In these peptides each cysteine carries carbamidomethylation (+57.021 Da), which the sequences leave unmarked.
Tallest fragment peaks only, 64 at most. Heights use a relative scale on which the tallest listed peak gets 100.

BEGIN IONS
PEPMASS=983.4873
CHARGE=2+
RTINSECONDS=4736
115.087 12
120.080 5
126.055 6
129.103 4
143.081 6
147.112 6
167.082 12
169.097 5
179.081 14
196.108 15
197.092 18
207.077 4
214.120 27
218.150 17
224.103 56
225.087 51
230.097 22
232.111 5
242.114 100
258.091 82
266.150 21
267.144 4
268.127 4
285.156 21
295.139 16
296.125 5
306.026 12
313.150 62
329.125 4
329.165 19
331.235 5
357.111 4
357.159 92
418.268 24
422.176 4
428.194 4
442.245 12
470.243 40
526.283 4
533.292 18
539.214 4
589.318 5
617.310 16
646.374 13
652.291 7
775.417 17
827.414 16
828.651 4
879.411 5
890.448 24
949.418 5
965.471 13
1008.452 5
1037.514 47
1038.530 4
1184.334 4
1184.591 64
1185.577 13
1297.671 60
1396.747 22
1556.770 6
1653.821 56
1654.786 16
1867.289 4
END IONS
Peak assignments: 120.08 (immonium F) | 129.10 (y1-18) | 143.08 (a1) | 147.11 (y1) | 169.10 (AP internal) | 214.12 (a2) | 218.15 (y2) | 224.10 (b2-18) | 225.09 (b2-17) | 230.10 (PC-28 internal) | 242.11 (b2) | 258.09 (PC internal) | 285.16 (a3) | 295.14 (b3-18) | 296.13 (b3-17) | 313.15 (b3) | 329.13 (APC internal) | 331.24 (y3) | 357.16 (PCV internal) | 418.27 (y4) | 428.19 (APCV internal) | 470.24 (PCVL internal) | 533.29 (y5) | 539.21 (FFDE internal) | 617.31 (PCVLF internal) | 646.37 (y6) | 775.42 (y7) | 827.41 (y14^2) | 890.45 (y8) | 1037.51 (y9) | 1184.59 (y10) | 1297.67 (y11) | 1396.75 (y12) | 1556.77 (y13) | 1653.82 (y14)
What it could be:
1) [+42.0106]-QAAPCVLFFDELDSIAK, low
Neutral mass: 1964.960 Da

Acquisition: Sample from Homo sapiens. Conditions of this sample: run type: fraction series; material: kidney cortex biopsy, pooled; fraction: gel slice 08. Digestion protease: trypsin. Analysis was carried out on Q Exactive HF.